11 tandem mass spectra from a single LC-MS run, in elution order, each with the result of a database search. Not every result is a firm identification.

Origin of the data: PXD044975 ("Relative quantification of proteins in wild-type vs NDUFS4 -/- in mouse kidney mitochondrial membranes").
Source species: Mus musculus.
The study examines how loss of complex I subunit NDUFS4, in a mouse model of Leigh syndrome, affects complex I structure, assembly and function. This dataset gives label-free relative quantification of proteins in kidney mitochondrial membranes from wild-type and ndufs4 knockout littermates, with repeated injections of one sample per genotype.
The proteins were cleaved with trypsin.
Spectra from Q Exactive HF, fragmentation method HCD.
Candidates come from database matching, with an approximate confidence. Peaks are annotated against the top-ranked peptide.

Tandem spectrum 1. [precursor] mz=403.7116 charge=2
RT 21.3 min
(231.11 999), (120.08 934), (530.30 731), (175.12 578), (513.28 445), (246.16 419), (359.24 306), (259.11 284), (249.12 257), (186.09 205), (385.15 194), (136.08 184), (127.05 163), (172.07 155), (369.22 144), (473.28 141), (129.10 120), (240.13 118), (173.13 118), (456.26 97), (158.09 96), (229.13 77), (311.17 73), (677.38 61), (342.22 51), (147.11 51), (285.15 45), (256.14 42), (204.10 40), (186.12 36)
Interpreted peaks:
120.08,imm. F
158.09,y1-NH3
172.07,int(GN)
175.12,y1
229.13,y2-NH3
246.16,y2
249.12,a2
259.11,b2-H2O
285.15,int(GNL)
342.22,y3-NH3
359.24,y3
456.26,y4-NH3
473.28,y4
513.28,y5-NH3
530.30,y5
677.38,y6
Possible identities:
1) EFGNLAR (confidence 99%)
Precursor error: +0.5 ppm
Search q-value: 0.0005
Order not fixed by the main ion series: none

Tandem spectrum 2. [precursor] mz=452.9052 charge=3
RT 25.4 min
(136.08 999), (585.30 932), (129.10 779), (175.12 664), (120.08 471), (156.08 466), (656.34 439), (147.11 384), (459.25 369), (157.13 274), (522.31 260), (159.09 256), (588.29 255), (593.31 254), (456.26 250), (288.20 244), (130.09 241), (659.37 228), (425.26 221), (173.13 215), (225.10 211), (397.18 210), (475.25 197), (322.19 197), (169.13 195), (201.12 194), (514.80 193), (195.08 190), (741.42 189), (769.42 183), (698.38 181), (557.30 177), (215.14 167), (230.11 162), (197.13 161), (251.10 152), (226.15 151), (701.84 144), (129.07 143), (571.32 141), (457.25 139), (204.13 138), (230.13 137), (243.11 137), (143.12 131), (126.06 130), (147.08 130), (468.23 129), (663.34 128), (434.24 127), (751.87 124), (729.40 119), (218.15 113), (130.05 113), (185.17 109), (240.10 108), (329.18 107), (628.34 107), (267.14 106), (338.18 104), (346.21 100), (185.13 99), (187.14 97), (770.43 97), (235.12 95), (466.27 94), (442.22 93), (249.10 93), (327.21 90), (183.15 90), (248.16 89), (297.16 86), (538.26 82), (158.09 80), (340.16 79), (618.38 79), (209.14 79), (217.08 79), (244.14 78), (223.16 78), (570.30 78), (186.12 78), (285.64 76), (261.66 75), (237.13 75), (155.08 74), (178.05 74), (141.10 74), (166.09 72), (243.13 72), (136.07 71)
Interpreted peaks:
120.08,imm. F
157.13,a2
158.09,y1-NH3
175.12,y1
185.13,b2
230.13,y3++
285.64,y4-H2O++
322.19,y2
442.22,y3-NH3
456.26,b4
459.25,y3
557.30,a5
585.30,b5
588.29,y4
628.34,a6
656.34,b6
741.42,a7
769.42,b7
Possible identities:
1) AIRDEAIEHFR (confidence 99%)
Precursor error: -0.6 ppm
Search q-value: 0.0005
Order not fixed by the main ion series: A1-I2, R3-D4

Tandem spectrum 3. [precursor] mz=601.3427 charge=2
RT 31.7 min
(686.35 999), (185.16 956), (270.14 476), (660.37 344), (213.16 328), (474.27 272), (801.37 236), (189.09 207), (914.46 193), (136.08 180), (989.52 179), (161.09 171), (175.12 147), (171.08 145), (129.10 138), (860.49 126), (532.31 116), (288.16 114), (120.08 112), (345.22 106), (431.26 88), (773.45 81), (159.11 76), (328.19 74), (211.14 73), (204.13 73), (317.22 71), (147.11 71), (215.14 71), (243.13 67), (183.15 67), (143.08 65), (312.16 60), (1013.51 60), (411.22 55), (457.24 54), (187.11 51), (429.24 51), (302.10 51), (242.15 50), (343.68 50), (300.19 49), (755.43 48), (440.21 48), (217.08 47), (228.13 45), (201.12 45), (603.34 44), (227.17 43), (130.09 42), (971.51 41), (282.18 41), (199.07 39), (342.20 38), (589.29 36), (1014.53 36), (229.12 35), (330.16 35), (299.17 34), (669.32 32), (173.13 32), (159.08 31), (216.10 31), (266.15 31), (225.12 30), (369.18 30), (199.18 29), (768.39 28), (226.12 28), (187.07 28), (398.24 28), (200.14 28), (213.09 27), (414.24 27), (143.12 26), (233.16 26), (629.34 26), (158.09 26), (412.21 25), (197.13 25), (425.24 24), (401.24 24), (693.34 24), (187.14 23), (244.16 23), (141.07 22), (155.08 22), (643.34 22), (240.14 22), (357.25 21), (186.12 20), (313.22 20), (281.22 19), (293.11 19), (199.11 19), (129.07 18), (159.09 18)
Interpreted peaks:
129.10,y1-H2O
130.09,y1-NH3
147.11,y1
185.16,a2
186.12,y2-H2O
187.11,y2-NH3
204.13,y2
213.16,b2
242.15,int(LGA)
300.19,y3-NH3
312.16,int(IES-H2O)
317.22,y3
330.16,int(IES)
342.20,b3
401.24,a4
411.22,b4-H2O
414.24,y4-NH3
429.24,b4
431.26,y4
532.31,y5
603.34,y6
643.34,y7-NH3
660.37,y7
755.43,y8-H2O
773.45,y8
860.49,y9
971.51,y10-H2O
989.52,y10
Possible identities:
1) VIESLGATNLGK (confidence 99%)
Precursor error: -0.5 ppm
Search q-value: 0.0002
Order not fixed by the main ion series: V1-I2

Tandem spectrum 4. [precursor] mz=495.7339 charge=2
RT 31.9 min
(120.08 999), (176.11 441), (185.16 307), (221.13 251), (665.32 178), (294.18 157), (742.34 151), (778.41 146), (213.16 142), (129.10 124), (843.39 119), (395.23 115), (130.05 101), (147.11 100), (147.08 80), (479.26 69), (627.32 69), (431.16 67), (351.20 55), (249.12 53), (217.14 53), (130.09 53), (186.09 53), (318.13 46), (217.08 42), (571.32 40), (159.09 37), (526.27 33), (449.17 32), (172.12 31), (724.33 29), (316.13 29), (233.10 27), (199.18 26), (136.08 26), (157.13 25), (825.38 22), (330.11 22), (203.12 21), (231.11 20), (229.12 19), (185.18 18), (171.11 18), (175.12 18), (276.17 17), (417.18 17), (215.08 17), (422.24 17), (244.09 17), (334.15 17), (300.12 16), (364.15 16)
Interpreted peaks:
120.08,imm. F
129.10,y1-H2O
130.09,y1-NH3
147.11,y1
215.08,int(TM-H2O)
217.08,int(TD)
221.13,a2
231.11,b2-H2O
233.10,int(TM)
249.12,b2
276.17,y2-H2O
294.18,y2
300.12,int(TDT-H2O)
316.13,int(TMT-H2O)
318.13,int(TDT)
334.15,int(TMT)
364.15,b3
395.23,y3
449.17,int(TDTM)
526.27,y4
627.32,y5
724.33,y6-H2O
742.34,y6
825.38,y7-H2O
843.39,y7
Possible identities:
1) FTDTMTFK (confidence 99%)
Precursor error: +0.4 ppm
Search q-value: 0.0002
Order not fixed by the main ion series: none

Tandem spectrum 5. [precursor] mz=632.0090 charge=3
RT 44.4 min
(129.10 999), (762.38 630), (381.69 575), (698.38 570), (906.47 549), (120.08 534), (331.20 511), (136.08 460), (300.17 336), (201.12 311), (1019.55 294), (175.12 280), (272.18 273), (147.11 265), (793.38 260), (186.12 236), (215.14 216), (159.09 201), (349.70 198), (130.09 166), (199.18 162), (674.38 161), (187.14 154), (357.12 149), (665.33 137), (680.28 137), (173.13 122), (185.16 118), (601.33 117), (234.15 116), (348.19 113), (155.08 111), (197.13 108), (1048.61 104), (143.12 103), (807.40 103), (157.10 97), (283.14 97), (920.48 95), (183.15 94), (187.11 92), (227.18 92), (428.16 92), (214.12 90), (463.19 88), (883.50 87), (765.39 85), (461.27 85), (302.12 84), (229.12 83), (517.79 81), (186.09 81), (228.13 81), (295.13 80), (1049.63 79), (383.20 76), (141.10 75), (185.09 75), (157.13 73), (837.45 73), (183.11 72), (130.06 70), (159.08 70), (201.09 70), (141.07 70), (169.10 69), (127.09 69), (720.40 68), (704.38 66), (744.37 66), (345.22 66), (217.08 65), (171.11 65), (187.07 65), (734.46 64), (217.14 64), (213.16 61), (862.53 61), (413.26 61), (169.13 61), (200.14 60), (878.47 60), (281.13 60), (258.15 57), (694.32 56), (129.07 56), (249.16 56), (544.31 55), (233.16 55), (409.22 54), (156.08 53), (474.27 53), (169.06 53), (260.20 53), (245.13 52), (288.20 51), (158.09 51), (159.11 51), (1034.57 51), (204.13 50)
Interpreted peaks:
129.10,a2
130.09,y1-NH3
147.11,y1
157.10,b2
186.12,y2-H2O
187.11,y2-NH3
204.13,y2
258.15,a3
302.12,int(PGM(ox))
348.19,y4
349.70,y8-CH4SO++
381.69,y8++
461.27,y5
544.31,y6-CH4SO
601.33,y7-CH4SO
665.33,y7
698.38,y8-CH4SO
744.37,y8-H2O
762.38,y8
765.39,a8
793.38,b8
878.47,a9
906.47,b9
1019.55,b10
Possible identities:
1) VGEGEHAILLLPGM(ox)LGSGK (confidence 99%)
Precursor error: +1.2 ppm
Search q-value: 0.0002
Order not fixed by the main ion series: V1-G2, E3-I8, G13-M14, G16-S17

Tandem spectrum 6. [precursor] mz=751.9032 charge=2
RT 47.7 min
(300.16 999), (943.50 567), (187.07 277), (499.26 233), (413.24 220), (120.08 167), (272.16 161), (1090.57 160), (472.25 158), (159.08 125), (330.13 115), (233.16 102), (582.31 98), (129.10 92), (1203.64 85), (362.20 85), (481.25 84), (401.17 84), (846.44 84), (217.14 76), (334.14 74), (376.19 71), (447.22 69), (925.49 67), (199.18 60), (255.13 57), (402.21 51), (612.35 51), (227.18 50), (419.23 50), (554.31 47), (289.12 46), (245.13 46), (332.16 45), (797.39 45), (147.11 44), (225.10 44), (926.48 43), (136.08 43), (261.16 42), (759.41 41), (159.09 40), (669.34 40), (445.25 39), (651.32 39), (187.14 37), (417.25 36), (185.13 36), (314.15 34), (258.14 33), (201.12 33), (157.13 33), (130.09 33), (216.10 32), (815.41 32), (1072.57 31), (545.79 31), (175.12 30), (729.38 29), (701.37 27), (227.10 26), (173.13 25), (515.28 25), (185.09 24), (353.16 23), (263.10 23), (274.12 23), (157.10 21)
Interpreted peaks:
120.08,imm. F
129.10,y1-H2O
130.09,y1-NH3
147.11,y1
157.10,int(PS-CO)
157.13,int(AI-CO)
159.08,a2
185.09,int(PS)
185.13,int(AI)
187.07,b2
199.18,int(IL-CO)
216.10,int(SQ)
225.10,int(HS)
227.18,int(IL)
233.16,int(LF-CO)
258.14,y2-NH3
261.16,int(LF)
272.16,a3
300.16,b3
314.15,int(FPS-H2O)
332.16,int(FPS)
353.16,int(HSQ)
362.20,y3
413.24,b4
472.25,y8++
481.25,y4-H2O
499.26,y4
545.79,y9++
582.31,int(PSFIH)
612.35,y5
669.34,int(PSFIHS)
759.41,y6
846.44,y7
925.49,y8-H2O
926.48,y8-NH3
943.50,y8
1072.57,y9-H2O
1090.57,y9
1203.64,y10
Possible identities:
1) DAILFPSFIHSQK (confidence 50%)
2) DALLFPSFIHSQK (confidence 50%)

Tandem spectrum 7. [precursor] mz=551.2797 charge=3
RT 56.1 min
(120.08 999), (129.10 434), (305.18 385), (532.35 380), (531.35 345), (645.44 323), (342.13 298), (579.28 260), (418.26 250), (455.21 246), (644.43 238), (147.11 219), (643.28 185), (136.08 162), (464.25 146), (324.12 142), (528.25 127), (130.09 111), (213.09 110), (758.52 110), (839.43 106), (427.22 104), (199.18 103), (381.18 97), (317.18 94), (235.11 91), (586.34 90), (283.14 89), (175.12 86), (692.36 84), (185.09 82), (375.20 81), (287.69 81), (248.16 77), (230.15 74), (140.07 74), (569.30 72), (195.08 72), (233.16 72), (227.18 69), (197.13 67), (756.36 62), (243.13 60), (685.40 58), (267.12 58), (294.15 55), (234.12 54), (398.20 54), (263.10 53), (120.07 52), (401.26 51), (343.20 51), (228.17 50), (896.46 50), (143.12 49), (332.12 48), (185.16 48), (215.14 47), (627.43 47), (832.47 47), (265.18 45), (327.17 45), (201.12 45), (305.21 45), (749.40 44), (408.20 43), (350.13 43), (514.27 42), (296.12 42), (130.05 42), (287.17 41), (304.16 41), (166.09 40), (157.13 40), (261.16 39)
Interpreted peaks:
120.08,imm. F
129.10,y1-H2O
130.09,y1-NH3
147.11,y1
228.17,b2
230.15,y2-CH4SO
294.15,y2
317.18,y3-CH4SO
332.12,int(DFS-H2O)
350.13,int(DFS)
375.20,b6++
381.18,y3
408.20,int(FLM(ox))
464.25,y4-CH4SO
528.25,y4
579.28,y5-CH4SO
643.28,y5
685.40,b6-CH4SO
692.36,y6-CH4SO
749.40,b6
756.36,y6
832.47,b7-CH4SO
839.43,y7-CH4SO
896.46,b7
Possible identities:
1) VKNFLM(ox)FLDFSM(ox)K (confidence 99%)
Precursor error: +1.4 ppm
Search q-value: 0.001
Order not fixed by the main ion series: V1-K2, N3-M6

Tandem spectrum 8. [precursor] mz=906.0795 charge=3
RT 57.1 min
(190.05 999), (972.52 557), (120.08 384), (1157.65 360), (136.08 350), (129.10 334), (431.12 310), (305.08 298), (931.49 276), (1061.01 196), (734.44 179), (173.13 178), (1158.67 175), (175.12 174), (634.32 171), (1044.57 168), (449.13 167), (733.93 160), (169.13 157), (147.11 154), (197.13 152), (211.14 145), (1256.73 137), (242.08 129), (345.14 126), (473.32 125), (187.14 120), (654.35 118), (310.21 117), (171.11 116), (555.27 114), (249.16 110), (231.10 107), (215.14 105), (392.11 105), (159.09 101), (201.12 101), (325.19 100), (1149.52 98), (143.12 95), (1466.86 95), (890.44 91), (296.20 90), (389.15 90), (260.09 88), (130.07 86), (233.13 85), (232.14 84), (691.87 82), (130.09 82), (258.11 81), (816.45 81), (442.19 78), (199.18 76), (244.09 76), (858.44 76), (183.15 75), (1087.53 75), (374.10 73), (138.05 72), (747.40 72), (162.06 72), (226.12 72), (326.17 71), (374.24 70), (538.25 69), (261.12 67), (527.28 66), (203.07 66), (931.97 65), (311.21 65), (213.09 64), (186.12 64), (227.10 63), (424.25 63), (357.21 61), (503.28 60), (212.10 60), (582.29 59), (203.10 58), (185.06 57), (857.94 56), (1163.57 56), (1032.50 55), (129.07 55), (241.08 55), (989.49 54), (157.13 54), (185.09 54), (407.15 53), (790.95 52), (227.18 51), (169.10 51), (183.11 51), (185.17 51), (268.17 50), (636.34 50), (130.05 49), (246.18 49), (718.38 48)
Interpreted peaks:
120.08,imm. F
129.10,y1-H2O
130.09,y1-NH3
147.11,y1
162.06,a1
190.05,b1
226.12,int(PGA)
241.08,b2-CH4SO
242.08,int(DSG-H2O)
246.18,y2
260.09,int(DSG)
305.08,b2
326.17,int(LDP)
357.21,y3-NH3
374.10,b3-H2O
374.24,y3
389.15,int(MEQ)
392.11,b3
407.15,int(DSGF)
431.12,b4-H2O
449.13,b4
503.28,y4
634.32,y5
747.40,y6
857.94,y18++
858.44,y8-NH3
931.49,y19++
972.52,y9
1032.50,y21++
1061.01,y22++
1087.53,y10
Possible identities:
1) (ac)-M(ox)DSGFGSDFGGTGGGKLDPGAIMEQVK (confidence 99%)
Precursor error: +0.4 ppm
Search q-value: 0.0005
Order not fixed by the main ion series: S7-D8, G10-L17, P19-A21

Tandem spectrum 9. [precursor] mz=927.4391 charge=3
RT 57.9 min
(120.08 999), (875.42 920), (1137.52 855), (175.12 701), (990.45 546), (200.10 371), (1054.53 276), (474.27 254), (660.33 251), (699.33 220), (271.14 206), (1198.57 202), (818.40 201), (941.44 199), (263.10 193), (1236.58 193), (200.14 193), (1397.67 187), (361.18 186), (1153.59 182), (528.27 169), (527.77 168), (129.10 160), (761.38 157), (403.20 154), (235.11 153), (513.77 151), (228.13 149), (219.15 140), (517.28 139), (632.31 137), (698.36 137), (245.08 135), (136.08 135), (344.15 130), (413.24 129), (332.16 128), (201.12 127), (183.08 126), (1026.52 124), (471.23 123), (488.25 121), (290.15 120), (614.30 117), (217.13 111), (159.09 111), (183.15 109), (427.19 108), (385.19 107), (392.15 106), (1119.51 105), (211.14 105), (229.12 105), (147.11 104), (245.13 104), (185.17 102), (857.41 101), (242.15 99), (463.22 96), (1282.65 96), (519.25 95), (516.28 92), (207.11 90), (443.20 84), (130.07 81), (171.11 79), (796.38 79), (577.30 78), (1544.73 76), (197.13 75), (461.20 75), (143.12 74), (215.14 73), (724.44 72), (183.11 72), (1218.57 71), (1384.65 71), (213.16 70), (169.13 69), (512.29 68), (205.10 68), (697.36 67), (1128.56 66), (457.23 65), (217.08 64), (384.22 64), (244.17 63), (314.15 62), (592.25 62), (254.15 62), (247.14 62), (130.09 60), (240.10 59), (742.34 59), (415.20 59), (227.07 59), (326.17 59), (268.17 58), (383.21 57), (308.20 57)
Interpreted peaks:
120.08,imm. F
175.12,y1
183.08,b2-NH3
185.17,int(LV-CO)
200.10,b2
200.14,int(NL-CO)
201.12,int(LD-CO)
213.16,int(LV)
217.08,int(ED-CO)
219.15,int(FV-CO)
227.07,int(ED-H2O)
228.13,int(NL)
229.12,int(LD)
235.11,int(DF-CO)
245.08,int(ED)
247.14,int(FV)
263.10,int(DF)
271.14,b3
290.15,y2
344.15,int(VED)
361.18,y3
384.22,b4
392.15,int(EDF)
443.20,int(RDGN)
457.23,int(LVED)
471.23,b9++
474.27,y4
519.25,b10-NH3++
527.77,b10++
528.27,b10++ iso1
577.30,b11++
660.33,y6
699.33,b13++
761.38,y7
818.40,y8
857.41,y9-H2O
875.42,y9
941.44,b9
990.45,y10
1054.53,b10
1119.51,y11-H2O
1137.52,y11
1153.59,b11
1218.57,y12-H2O
1236.58,y12
1282.65,b12
1397.67,b13
1544.73,b14
Possible identities:
1) AQALDRDGNLVEDFVFDGGTGEIADR (confidence 99%)
Precursor error: -3.4 ppm
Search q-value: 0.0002
Order not fixed by the main ion series: A1-Q2, D5-N9, G21-E22

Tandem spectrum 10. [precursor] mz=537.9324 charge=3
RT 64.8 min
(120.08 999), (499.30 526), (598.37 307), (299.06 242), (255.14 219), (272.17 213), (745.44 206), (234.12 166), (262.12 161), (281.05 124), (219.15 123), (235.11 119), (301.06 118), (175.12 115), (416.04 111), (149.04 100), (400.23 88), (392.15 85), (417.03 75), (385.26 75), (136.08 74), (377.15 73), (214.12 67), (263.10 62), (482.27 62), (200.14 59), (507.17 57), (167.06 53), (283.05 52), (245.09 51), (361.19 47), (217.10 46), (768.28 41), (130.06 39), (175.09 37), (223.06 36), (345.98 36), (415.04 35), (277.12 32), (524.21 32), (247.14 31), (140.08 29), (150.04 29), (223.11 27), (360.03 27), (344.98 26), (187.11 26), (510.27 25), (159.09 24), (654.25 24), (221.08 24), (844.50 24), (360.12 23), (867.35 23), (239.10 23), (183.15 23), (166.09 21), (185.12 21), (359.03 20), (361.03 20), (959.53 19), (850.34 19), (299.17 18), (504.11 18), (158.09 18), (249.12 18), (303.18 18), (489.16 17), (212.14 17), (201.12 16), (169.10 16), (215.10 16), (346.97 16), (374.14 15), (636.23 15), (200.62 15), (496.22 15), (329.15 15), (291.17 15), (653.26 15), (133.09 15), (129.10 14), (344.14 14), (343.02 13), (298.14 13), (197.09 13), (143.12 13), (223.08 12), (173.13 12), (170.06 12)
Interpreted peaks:
120.08,imm. F
158.09,y1-NH3
175.12,y1
187.11,int(DV-CO)
214.12,int(VN)
215.10,int(DV)
219.15,int(VF-CO)
234.12,a2
235.11,int(FD-CO)
245.09,b2-NH3
247.14,int(VF)
249.12,int(FE-CO)
255.14,y2-NH3
262.12,b2
263.10,int(FD)
272.17,y2
277.12,int(FE)
291.17,y5-NH3++
344.14,int(EDV)
360.12,b3-NH3
361.19,int(FVN)
377.15,b3
385.26,y3
392.15,int(DFE)
482.27,y4-NH3
496.22,a4
499.30,y4
507.17,int(DFED)
524.21,b4
598.37,y5
636.23,b5-NH3
653.26,b5
745.44,y6
768.28,b6
844.50,y7
867.35,b7
959.53,y8
Possible identities:
1) NFDFEDVFVNIPR (confidence 99%)
Precursor error: +1.5 ppm
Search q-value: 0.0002
Order not fixed by the main ion series: N1-F2

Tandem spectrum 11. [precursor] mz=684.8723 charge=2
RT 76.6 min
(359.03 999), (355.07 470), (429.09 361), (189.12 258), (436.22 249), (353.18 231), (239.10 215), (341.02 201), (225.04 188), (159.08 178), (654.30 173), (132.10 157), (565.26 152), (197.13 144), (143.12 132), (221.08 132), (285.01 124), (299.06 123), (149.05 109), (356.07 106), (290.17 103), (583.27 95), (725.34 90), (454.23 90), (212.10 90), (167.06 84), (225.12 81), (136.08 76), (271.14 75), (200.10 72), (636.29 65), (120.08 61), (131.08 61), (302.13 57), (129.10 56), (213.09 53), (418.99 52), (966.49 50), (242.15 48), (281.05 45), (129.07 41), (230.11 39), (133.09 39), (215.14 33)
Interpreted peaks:
132.10,y1
189.12,y2
197.13,a2
225.12,b2
271.14,int(AAQ)
290.17,y3
302.13,int(TEA)
353.18,b3
436.22,b4-H2O
454.23,b4
565.26,b5-H2O
583.27,b5
636.29,b6-H2O
654.30,b6
725.34,b7
966.49,b9
Possible identities:
1) (pyro)-QIQTEAAQLLTGL (confidence 99%)
Precursor error: +0.3 ppm
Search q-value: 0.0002
Order not fixed by the main ion series: Q1-I2, Q8-L9